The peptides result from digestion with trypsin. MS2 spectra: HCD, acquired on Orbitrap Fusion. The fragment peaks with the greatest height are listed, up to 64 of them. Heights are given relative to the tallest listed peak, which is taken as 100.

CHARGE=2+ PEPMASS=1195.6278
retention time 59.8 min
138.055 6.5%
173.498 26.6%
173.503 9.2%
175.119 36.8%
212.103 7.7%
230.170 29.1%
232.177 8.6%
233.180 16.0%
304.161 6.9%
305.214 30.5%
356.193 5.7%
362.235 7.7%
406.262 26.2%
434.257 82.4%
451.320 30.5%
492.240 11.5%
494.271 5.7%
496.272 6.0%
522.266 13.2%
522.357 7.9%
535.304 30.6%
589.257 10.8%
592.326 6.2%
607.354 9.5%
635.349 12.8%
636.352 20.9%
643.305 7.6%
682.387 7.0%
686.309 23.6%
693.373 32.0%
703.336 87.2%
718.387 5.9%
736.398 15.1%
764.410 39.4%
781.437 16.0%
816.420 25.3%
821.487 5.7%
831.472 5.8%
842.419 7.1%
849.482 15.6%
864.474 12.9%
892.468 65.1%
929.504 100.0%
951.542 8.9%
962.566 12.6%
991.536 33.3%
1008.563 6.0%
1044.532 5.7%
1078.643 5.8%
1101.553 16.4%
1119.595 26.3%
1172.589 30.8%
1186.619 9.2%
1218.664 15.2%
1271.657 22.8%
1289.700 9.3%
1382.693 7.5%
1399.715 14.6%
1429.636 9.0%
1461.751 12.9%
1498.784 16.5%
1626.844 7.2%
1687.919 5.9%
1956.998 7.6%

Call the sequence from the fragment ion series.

For precursor m/z 1195.6278 and charge 2+: neutral mass 2389.241 Da.

Beginning at water plus a proton (19.018), read the y ions from the C-terminus:
y1 175.119: +156.101 = R
y2 304.161: +129.042 = E
y4 492.240: +188.079 = possibly G + M, or S + T (order not shown)
y6 703.336: +211.096 = possibly N + P (order not shown)
y7 816.420: +113.084 = L/I
y8 929.504: +113.084 = L/I
y9 1044.532: +115.028 = D
y10 1101.553: +57.021 = G
y11 1172.589: +71.036 = A
y12 1271.657: +99.068 = V
y13 1399.715: +128.058 = Q
y14 1498.784: +99.069 = V
y15 1626.844: +128.060 = Q
y ion 1956.998: +330.154 = unidentified residues
Final y -> MH+: 433.25 = E with the terminal +304.21

b series, N-terminal end first, starting from the mass of a proton (1.007):
b1 434.257: +433.250 = E with the terminal +304.21
b2 535.304: +101.047 = T
b3 636.352: +101.048 = T
b4 693.373: +57.021 = G
b5 764.410: +71.037 = A
b6 892.468: +128.058 = Q
b7 991.536: +99.068 = V
b8 1119.595: +128.059 = Q
b9 1218.664: +99.069 = V
b10 1289.700: +71.036 = A
b12 1461.751: +172.051 = possibly D + G (order not shown)
b14 1687.919: +226.168 = a gap consistent with L/I + L/I

Putting the steps together: (tmtpro)-ETTGAQVQVAGDLL[gap 211.096][gap 188.079]ER. This is not a full sequence. Any L could be I.

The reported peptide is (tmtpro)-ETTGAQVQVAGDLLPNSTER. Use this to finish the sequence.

211.096 = PN (calculated 211.096)
188.079 = ST (calculated 188.080)
Calculated mass 2389.241 Da; observed 2389.241 Da.

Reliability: very high
Peak labels:
y1: 175.119
internal PN: 212.103
y2: 304.161
tag ion: 305.214
internal QVQ: 356.193
a1: 406.262
b1: 434.257
y4: 492.240
b2: 535.304
y5-NH3: 589.257
b3: 636.352
y6-NH3: 686.309
b4: 693.373
y6: 703.336
b5: 764.410
y7: 816.420
a6: 864.474
b6: 892.468
y8: 929.504
b7: 991.536
y9: 1044.532
y10: 1101.553
b8: 1119.595
y11: 1172.589
prec-H2O 2+: 1186.619
b9: 1218.664
y12: 1271.657
b10: 1289.700
y13-NH3: 1382.693
y13: 1399.715
b12: 1461.751
y14: 1498.784
y15: 1626.844
b14: 1687.919
y19: 1956.998